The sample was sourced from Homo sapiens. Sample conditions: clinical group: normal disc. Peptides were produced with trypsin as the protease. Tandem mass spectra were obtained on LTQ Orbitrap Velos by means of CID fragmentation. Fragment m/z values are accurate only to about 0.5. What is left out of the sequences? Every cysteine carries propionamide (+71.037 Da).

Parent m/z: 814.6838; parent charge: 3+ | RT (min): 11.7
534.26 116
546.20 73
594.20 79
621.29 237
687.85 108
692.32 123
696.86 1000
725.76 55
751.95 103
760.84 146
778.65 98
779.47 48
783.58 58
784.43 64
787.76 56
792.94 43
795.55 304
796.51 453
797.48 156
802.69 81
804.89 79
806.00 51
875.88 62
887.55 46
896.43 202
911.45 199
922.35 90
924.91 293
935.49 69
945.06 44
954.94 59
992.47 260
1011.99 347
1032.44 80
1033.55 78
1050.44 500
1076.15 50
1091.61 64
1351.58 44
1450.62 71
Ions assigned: 534.26 (y4), 546.20 (y10++), 594.20 (b5), 621.29 (y5), 687.85 (y13-H2O++), 692.32 (y6), 696.86 (y13++), 725.76 (b13++), 751.95 (y14-H2O++), 760.84 (y14++), 875.88 (b16++), 887.55 (y16-H2O++), 896.43 (y16++), 911.45 (b17++), 922.35 (b8), 924.91 (y17++), 935.49 (y8), 954.94 (b18++), 992.47 (y9), 1011.99 (y18++), 1032.44 (b9-H2O), 1050.44 (b9), 1076.15 (y19++), 1091.61 (y10), 1351.58 (b12), 1450.62 (b13)
Suggested sequence: GSFQCGPCQPGFVGDQASGCQR, probability 0.99
Mods: only the fixed ones
Chemical formula: C100H152N32O34S3
Theoretical neutral mass: 2441.0311 Da
Precursor mass error: -0.6 ppm
Share of listed intensity explained: 74%
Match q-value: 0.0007
Protein: Cartilage oligomeric matrix protein (COMP, P49747)
Location: 202-223
Species: Homo sapiens
Measured neutral mass: 2441.030 Da
Order not fixed by the main ion series: G1-F3, P7-C8, P10-F12, D15-Q16, G19-R22